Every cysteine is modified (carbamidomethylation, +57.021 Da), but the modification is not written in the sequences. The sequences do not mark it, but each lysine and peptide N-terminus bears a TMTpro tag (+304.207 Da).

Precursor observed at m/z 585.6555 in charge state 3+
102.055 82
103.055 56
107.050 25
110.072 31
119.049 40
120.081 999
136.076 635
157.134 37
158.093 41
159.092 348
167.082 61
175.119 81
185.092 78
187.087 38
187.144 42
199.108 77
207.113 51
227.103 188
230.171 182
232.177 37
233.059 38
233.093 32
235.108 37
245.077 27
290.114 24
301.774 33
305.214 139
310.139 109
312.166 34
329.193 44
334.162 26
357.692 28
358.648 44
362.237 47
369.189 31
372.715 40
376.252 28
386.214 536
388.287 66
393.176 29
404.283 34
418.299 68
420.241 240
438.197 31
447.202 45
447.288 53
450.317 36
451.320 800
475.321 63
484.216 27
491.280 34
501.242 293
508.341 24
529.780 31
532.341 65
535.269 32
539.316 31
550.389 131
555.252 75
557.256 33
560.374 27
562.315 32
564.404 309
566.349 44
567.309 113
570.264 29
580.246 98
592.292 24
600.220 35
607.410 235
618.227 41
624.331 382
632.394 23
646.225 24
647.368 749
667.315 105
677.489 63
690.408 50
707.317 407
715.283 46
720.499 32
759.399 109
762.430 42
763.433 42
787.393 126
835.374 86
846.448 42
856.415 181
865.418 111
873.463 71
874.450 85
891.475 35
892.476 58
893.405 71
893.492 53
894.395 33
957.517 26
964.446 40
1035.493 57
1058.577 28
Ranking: {"DDGDWAAIGVK": "99%"}
PTMs: only the fixed ones; Elemental formula: C66[13C]14H125N15[15N]4O24; Calculated monoisotopic mass: 1753.9496 Da; Cleavages seen: 9 of 10; Order taken from the database: none
Peak labels: 451.320 [y1], 550.389 [y2], 607.410 [y3], 720.499 [y4], 420.241 [b1], 535.269 [b2], 592.292 [b3], 707.317 [b4], 893.405 [b5], 159.092 [imm. W], 305.214 [cleaved tag]
Another precursor seems to contribute: GLGDPETTLLK [z=3] - 475.321 [b2], 532.341 [b3], 564.404 [y2], 647.368 [b4], 677.489 [y3], 873.463 [b6]

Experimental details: Material from Arabidopsis thaliana was analysed. Conditions of this sample: material: seedlings; medium: MS solid medium. Digestion: trypsin. The fragmentation method was HCD, and the measurements were made on Q Exactive HF.